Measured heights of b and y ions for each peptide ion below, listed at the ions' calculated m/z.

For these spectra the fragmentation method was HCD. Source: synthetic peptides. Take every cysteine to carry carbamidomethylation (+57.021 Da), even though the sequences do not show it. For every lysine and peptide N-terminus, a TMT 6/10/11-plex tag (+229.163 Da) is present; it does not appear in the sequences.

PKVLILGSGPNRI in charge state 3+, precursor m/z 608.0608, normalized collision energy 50
132.1019  1 [y(1)]
250.1530  3 [y(4)^2]
288.2030  7 [y(2)]
327.2230  3 [b(1)]
342.7441  71 [b(2)^2]
392.2783  100 [b(3)^2]
402.2459  2 [y(3)]
448.8203  87 [b(4)^2]
499.2987  5 [y(4)]
505.3623  39 [b(5)^2]
556.3202  7 [y(5)]
561.9044  9 [b(6)^2]
590.4151  11 [b(7)^2]
633.9311  4 [b(8)^2]
643.3522  5 [y(6)]
684.4809  14 [b(2)]
700.3737  41 [y(7)]
783.5493  11 [b(3)]
813.4577  25 [y(8)]
896.6334  9 [b(4)]
926.5418  15 [y(9)]
1009.7174  2 [b(5)]
1039.6259  4 [y(10)]

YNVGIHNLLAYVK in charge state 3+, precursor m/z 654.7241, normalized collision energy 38
376.2757  28 [y(1)]
393.2336  2 [b(1)]
457.2583  53 [b(6)^2]
475.3441  23 [y(2)]
507.2765  5 [b(2)]
514.2798  100 [b(7)^2]
570.8218  32 [b(8)^2]
606.3448  4 [b(3)]
627.3638  7 [b(9)^2]
638.4075  28 [y(3)]
662.8824  3 [b(10)^2]
663.3663  28 [b(4)]
709.4446  37 [y(4)]
776.4504  36 [b(5)]
822.5287  18 [y(5)]
913.5093  2 [b(6)]
935.6127  5 [y(6)]
1049.6556  3 [y(7)]

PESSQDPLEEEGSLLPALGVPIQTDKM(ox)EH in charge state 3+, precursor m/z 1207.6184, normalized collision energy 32
156.0768  12 [y(1)]
285.1194  2 [y(2)]
395.2100  4 [y(4)^2]
432.1548  2 [y(3)]
503.2473  2 [y(6)^2]
567.2766  8 [y(7)^2]
623.8186  2 [y(8)^2]
672.3450  100 [y(9)^2]
721.8792  8 [y(10)^2]
750.3899  10 [y(11)^2]
789.4127  14 [y(4)]
806.9319  6 [y(12)^2]
842.4505  1 [y(13)^2]
890.9769  26 [y(14)^2]
904.4396  5 [y(5)]
947.5189  5 [y(15)^2]
1005.4872  8 [y(6)]
1133.5459  5 [y(7)]
1212.5946  23 [b(9)]
1246.6299  2 [y(8)]
1341.6372  15 [b(10)]
1343.6826  57 [y(9)]
1442.7511  3 [y(10)]
1470.6798  5 [b(11)]
1499.7726  10 [y(11)]
1527.7012  1 [b(12)]
1614.7333  3 [b(13)]
1727.8173  2 [b(14)]
1780.9465  6 [y(14)]
1840.9014  3 [b(15)]

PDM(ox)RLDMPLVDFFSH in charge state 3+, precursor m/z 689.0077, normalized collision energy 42
156.0768  100 [y(1)]
243.1088  39 [y(2)]
390.1772  5 [y(3)]
442.2499  27 [b(2)]
487.2523  11 [b(6)^2]
537.2456  3 [y(4)]
552.7726  6 [b(7)^2]
601.2990  3 [b(8)^2]
657.8410  8 [b(9)^2]
707.3752  2 [b(10)^2]
751.3409  3 [y(6)]
764.8887  22 [b(11)^2]
838.4229  2 [b(12)^2]

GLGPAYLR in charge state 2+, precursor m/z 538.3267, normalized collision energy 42
175.1190  100 [y(1)]
287.1917  27 [b(1)]
288.2030  10 [y(2)]
400.2757  23 [b(2)]
451.2664  5 [y(3)]
457.2972  60 [b(3)]
522.3035  2 [y(4)]
554.3500  6 [b(4)]
619.3562  8 [y(5)]
625.3871  81 [b(5)]
676.3777  15 [y(6)]
788.4504  29 [b(6)]
789.4617  13 [y(7)]

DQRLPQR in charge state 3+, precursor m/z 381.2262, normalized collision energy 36
175.1190  64 [y(1)]
200.6188  8 [y(3)^2]
303.1775  10 [y(2)]
315.1821  34 [b(3)^2]
335.2114  3 [y(5)^2]
345.1971  100 [b(1)]
371.7241  10 [b(4)^2]
399.2407  82 [y(6)^2]
400.2303  65 [y(3)]
473.2557  11 [b(2)]
484.2798  7 [b(6)^2]
513.3143  23 [y(4)]

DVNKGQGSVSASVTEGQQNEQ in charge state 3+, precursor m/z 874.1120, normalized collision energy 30
147.0764  27 [y(1)]
276.1190  5 [y(2)]
345.1971  18 [b(1)]
390.1619  5 [y(3)]
444.2656  5 [b(2)]
458.2868  5 [b(4)^2]
518.2205  9 [y(4)]
550.8268  11 [b(6)^2]
579.3376  8 [b(7)^2]
622.8536  28 [b(8)^2]
672.3878  41 [b(9)^2]
703.3005  5 [y(6)]
715.9038  39 [b(10)^2]
751.4224  58 [b(11)^2]
794.9384  100 [b(12)^2]
844.4726  76 [b(13)^2]
894.9965  43 [b(14)^2]
933.3908  9 [y(8)]
959.5178  66 [b(15)^2]
988.0284  22 [b(16)^2]
1052.0577  46 [b(17)^2]
1116.0870  27 [b(18)^2]
1173.1085  14 [b(19)^2]
1237.6298  6 [b(20)^2]
1343.7683  5 [b(9)]

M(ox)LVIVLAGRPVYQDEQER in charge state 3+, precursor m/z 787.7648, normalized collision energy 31
175.1190  60 [y(1)]
304.1616  5 [y(2)]
377.2056  18 [b(1)]
432.2201  28 [y(3)]
490.2897  9 [b(2)]
561.2627  100 [y(4)]
582.2700  18 [y(9)^2]
589.3581  15 [b(3)]
599.8808  41 [b(9)^2]
676.2897  5 [y(5)]
688.8313  4 [y(11)^2]
697.9414  5 [b(11)^2]
702.4421  19 [b(4)]
779.4730  8 [b(12)^2]
780.8919  7 [y(13)^2]
801.5106  20 [b(5)]
804.3483  6 [y(6)]
830.4261  12 [y(14)^2]
886.9681  23 [y(15)^2]
901.0158  48 [b(14)^2]
914.5946  5 [b(6)]
936.5023  20 [y(16)^2]
965.5371  18 [b(15)^2]
967.4116  14 [y(7)]
985.6317  3 [b(7)]
993.0444  28 [y(17)^2]
1029.5664  7 [b(16)^2]
1094.0876  14 [b(17)^2]
1163.5327  80 [y(9)]

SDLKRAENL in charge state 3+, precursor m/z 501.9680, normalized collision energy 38
132.1019  9 [y(1)]
246.1448  9 [y(2)]
317.2022  6 [b(1)]
432.2292  100 [b(2)]
451.7892  51 [b(4)^2]
480.2954  35 [y(6)^2]
529.8398  2 [b(5)^2]
536.8375  75 [y(7)^2]
545.3132  6 [b(3)]
594.3509  6 [y(8)^2]
602.3256  4 [y(5)]
629.8796  4 [b(7)^2]
686.9011  1 [b(8)^2]

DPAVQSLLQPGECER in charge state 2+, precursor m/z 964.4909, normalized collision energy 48
175.1190  32 [y(1)]
304.1616  6 [y(2)]
345.1971  100 [b(1)]
442.2499  22 [b(2)]
464.1922  11 [y(3)]
513.2870  36 [b(3)]
593.2348  2 [y(4)]
612.3555  19 [b(4)]
650.2562  2 [y(5)]
740.4140  8 [b(5)]
747.3090  11 [y(6)]
827.4460  7 [b(6)]
940.5301  1 [b(7)]
988.4517  1 [y(8)]